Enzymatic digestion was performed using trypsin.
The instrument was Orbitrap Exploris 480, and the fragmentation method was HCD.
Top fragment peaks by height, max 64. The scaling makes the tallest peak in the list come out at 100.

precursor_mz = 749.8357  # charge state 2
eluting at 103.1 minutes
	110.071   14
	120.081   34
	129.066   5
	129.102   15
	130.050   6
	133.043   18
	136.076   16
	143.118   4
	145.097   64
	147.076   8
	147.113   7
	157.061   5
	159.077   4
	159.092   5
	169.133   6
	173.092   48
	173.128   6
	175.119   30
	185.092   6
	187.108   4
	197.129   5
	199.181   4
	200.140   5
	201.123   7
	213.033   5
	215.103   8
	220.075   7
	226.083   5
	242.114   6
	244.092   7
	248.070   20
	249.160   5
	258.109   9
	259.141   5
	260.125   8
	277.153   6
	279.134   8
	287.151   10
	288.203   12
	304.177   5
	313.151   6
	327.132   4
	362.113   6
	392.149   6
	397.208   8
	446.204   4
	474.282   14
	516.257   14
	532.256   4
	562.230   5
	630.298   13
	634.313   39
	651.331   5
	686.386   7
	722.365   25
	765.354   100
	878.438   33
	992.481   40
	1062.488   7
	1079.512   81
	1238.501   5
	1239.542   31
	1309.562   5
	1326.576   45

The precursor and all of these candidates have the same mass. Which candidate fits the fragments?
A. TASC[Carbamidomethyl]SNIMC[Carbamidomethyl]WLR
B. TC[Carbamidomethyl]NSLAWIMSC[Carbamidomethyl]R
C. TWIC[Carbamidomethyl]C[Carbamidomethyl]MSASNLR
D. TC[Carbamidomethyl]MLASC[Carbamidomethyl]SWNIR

The peptide is TASC[Carbamidomethyl]SNIMC[Carbamidomethyl]WLR (A). The b and y ions that match come to 12 for A, 1 for B, 2 for C and 2 for D.

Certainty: confident, 99%
Labelled peaks: Imm-C(cam) 133.043, a(2) 145.097, internal-AS 159.077, Imm-W 159.092, b(2) 173.092, y(1) 175.119, internal-SC[Carbamidomethyl]-28 220.075, b(3)-18 242.114, internal-SC[Carbamidomethyl] 248.070, b(3) 260.125, y(2) 288.203, internal-C[Carbamidomethyl]SN 362.113, internal-SNIM 446.204, y(3) 474.282, y(4) 634.313, y(5) 765.354, y(6) 878.438, y(7) 992.481, y(8)-17 1062.488, y(8) 1079.512, y(9) 1239.542, y(10) 1326.576